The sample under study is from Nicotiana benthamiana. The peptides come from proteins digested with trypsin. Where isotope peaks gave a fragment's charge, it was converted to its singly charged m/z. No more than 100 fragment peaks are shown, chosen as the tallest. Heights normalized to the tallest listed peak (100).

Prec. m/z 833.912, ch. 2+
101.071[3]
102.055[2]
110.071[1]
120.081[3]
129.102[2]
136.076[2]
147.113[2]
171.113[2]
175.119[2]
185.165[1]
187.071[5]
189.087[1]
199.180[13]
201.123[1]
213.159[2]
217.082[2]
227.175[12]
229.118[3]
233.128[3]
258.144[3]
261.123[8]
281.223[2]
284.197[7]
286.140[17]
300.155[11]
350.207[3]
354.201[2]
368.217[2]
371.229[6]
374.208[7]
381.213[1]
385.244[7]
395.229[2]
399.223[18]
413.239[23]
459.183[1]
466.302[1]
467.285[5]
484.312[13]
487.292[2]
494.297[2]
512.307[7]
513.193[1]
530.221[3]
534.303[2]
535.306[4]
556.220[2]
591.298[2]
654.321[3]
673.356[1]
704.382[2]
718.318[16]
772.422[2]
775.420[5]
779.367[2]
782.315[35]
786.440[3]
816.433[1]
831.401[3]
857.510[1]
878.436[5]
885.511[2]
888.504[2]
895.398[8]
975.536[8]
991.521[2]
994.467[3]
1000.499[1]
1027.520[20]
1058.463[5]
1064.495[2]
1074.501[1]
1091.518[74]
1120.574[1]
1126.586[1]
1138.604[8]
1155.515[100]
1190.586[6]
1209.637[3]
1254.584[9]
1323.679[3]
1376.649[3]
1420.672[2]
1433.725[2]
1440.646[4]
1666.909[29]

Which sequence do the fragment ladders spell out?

For precursor m/z 833.912 and charge 2+: neutral mass 1665.809 Da.

We read the y series from the C-terminus, starting from water plus a proton (19.018):
y1 175.119: +156.101 = R
y 556.220: +381.101 = unidentified residues
y 782.315: +226.095 = a gap that fits E + P (order open)
y 895.398: +113.083 = L/I
y 1058.463: +163.065 = Y
y 1155.515: +97.052 = P
y 1254.584: +99.069 = V
y 1440.646: +186.062 = a gap that fits W, or A + D, or E + G (order open)
The whole peptide (MH+) lies 226.17 above the last y ion, matching possibly L/I + L/I

The b ions, taken from the N-terminus, build up from a proton (1.007):
b2 227.175: +226.168 = possibly L/I + L/I
b3 284.197: +57.022 = G
b4 413.239: +129.042 = E
b5 512.307: +99.068 = V
b7 772.422: +260.115 = a gap that fits L/I + M(+15.99), or P + Y (order open)
b8 885.511: +113.089 = L/I

The steps fix <226.168>GEVPYL<226.095><381.101>R, where a mass stands for residues that they leave open. L stands for leucine or isoleucine, which have the same mass.

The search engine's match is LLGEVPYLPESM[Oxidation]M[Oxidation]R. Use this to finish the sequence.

226.168 = LL (calculated 226.168)
226.095 = PE (calculated 226.095)
381.101 = SM[Oxidation]M[Oxidation] (calculated 381.103)
Total: 1665.811 Da calculated, 1665.809 Da from the precursor.

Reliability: 99%
Marked peaks: y1 (175.119), y4 (556.220), y6 (782.315), y7 (895.398), y8 (1058.463), y9 (1155.515), y10 (1254.584), y12 (1440.646), b2 (227.175), b3 (284.197), b4 (413.239), b5 (512.307), b7 (772.422), b8 (885.511), y6-CH4SO (718.318), y7-CH4SO (831.401), y8-CH4SO (994.467), y9-CH4SO (1091.518), y10-CH4SO (1190.586), y12-CH4SO (1376.649), b4-H2O (395.229), b5-H2O (494.297), a2 (199.180), a4 (385.244), a5 (484.312), a8 (857.510), internal-GEV (286.140), internal-LGE (300.155), internal-PYL (374.208), internal-LGEV (399.223), Imm-E (102.055), Imm-Y (136.076)